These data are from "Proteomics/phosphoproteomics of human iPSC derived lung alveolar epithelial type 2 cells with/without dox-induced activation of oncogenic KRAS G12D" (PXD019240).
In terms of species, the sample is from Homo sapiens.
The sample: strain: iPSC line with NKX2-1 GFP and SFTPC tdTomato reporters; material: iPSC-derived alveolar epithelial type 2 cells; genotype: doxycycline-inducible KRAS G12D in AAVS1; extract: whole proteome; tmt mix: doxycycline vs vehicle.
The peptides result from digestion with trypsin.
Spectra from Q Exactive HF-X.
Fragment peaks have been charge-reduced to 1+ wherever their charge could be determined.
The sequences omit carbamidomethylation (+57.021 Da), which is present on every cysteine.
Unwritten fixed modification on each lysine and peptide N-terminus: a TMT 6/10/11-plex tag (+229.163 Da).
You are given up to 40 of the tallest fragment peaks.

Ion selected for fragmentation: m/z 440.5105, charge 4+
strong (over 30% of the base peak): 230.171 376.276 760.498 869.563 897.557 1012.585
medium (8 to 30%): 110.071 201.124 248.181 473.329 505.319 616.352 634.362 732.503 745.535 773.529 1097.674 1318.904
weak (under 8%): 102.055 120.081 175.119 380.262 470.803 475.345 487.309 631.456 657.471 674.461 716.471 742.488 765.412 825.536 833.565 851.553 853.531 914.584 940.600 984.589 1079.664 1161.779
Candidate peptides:
* SVPVATVELEEK: 90%
Modifications: only the fixed ones; Elemental formula: C73[13C]8H137N15[15N]2O25; Mass error: -2.9 ppm; From protein: RNA polymerase II elongation factor ELL3 (ELL3, Q9HB65)
Peaks accounted for:
102.055 → imm E
230.171 → cleaved tag
376.276 → y1
487.309 → y2-H2O
505.319 → y2
616.352 → y3-H2O
634.362 → y3
984.589 → a8
1012.585 → b8